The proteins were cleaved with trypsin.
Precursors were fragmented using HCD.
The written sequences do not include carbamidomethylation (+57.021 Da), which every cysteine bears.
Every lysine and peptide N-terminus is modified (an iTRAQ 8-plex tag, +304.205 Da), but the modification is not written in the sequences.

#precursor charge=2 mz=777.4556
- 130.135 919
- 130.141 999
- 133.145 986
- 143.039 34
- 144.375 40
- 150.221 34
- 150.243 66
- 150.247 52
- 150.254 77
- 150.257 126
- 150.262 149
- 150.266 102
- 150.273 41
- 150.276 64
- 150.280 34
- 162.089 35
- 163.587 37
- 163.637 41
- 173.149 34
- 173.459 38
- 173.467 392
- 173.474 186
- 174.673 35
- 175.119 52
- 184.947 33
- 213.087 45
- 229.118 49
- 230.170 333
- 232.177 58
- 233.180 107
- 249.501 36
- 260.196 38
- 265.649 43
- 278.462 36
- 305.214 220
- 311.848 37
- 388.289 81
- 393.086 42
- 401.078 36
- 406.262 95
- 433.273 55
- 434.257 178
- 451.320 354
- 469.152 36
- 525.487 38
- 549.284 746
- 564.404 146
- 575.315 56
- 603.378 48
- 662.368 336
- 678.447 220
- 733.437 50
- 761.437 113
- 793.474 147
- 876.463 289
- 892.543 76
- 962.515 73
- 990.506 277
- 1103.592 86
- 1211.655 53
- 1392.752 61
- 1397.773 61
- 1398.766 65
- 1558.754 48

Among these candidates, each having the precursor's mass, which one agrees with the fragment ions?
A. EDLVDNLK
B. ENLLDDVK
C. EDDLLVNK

Candidate A.

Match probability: 99%
Fragment annotation: 451.320 [y1], 564.404 [y2], 678.447 [y3], 793.474 [y4], 892.543 [y5], 434.257 [b1], 549.284 [b2], 662.368 [b3], 761.437 [b4], 876.463 [b5], 990.506 [b6], 1103.592 [b7], 406.262 [a1], 733.437 [a4], 962.515 [a6], 305.214 [whole tag]